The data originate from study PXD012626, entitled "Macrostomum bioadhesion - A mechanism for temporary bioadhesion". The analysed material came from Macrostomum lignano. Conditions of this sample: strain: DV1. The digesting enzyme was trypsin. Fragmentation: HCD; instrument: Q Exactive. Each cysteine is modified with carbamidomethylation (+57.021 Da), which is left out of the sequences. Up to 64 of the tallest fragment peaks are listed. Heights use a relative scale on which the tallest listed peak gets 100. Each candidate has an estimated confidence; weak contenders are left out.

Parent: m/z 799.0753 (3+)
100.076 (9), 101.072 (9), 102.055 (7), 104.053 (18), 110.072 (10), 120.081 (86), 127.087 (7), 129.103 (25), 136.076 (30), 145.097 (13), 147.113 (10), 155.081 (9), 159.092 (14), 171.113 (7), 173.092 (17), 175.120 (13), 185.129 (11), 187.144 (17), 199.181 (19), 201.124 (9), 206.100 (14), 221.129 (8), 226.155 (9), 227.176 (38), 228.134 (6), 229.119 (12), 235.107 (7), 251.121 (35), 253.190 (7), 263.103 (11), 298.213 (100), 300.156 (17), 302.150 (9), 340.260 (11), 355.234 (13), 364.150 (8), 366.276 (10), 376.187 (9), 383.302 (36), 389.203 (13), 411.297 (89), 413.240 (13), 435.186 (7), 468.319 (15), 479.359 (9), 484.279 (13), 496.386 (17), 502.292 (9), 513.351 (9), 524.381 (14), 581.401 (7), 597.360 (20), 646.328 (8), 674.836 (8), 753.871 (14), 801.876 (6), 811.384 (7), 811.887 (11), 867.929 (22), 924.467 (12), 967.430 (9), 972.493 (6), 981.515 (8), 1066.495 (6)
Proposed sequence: ATFDLIIDSAGPKVNEEFLCR
Est. probability: 0.90
Monoisotopic mass: 2394.1889 Da
Mass error: +6.3 ppm
Intensity explained: 28%
Bond coverage: 11 of 20
Fragment annotation: 120.081: imm. F | 867.929: y15++ | 173.092: b2 | 753.871: y13++ | 145.097: a2 | 175.120: y1 | 924.467: y16++ | 340.260: LII internal | 811.887: y14++ isotope | 376.187: FDL internal | 302.150: b3-H2O | 967.430: y7 | 155.081: b2-H2O | 674.836: y11++ | 646.328: y10++ | 364.150: TFD internal | 435.186: b4 | 811.384: y14++ | 102.055: imm. E | 1066.495: y8 | 972.493: y17-NH3++